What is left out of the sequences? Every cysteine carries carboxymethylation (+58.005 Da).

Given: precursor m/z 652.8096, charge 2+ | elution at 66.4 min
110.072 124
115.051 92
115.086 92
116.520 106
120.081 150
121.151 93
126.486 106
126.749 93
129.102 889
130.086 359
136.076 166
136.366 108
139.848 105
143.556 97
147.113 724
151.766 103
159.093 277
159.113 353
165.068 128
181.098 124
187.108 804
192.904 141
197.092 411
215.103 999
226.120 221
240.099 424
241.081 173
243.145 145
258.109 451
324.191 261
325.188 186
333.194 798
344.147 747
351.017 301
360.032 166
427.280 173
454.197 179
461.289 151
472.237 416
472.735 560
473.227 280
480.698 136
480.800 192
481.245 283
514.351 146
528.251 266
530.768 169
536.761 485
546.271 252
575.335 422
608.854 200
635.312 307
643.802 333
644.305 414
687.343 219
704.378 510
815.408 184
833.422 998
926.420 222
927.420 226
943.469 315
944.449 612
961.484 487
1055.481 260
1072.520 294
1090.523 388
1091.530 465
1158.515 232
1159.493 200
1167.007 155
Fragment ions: y1 +K (147.113), y2 +W (333.194), y3 +K (461.289), y4 +N (575.335), y5 +E (704.378), y6 +E (833.422), y7 +Q (961.484), y7²⁺ (481.245), y8 +E (1090.523), b2 +(+27.99)-SV (215.103), b3 +E (344.147), b9 (1158.515), y1-H2O (129.102), y1-NH3 (130.086), y5-NH3 (687.343), y6-H2O (815.408), y7-H2O (943.469), y7-NH3 (944.449), y7-H2O²⁺ (472.237), y7-NH3²⁺ (472.735), y8-H2O (1072.520), y8-H2O²⁺ (536.761), b2-H2O (197.092), b4-H2O (454.197), a2 (187.108), parent-H2O²⁺ (643.802), parent-NH3²⁺ (644.305), EQ-H2O internal (240.099), NK internal (243.145), EQ internal (258.109), Imm-W (159.093), y8 iso1 (1091.530)
Ranked matches: {"(+27.99)-SVEQEENKWK": 0.85, "something unlisted": 0.15}
Chemical formula: C56H85N15O21
Error: +0.2 ppm
Share of listed intensity explained: 69%
Bond coverage: 8 of 9
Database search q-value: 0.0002
Protein's organism: Homo sapiens
Neutral mass: 1303.605 Da
Stretches of unproven order: S1-V2

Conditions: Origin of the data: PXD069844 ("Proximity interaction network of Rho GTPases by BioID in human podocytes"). The specimen is from Homo sapiens. Experimental condition: material: immortalized podocytes, streptavidin pulldown; treatment: BioID bait Cdc42; genotype: wild type. Digest: trypsin. Spectra from Orbitrap Fusion.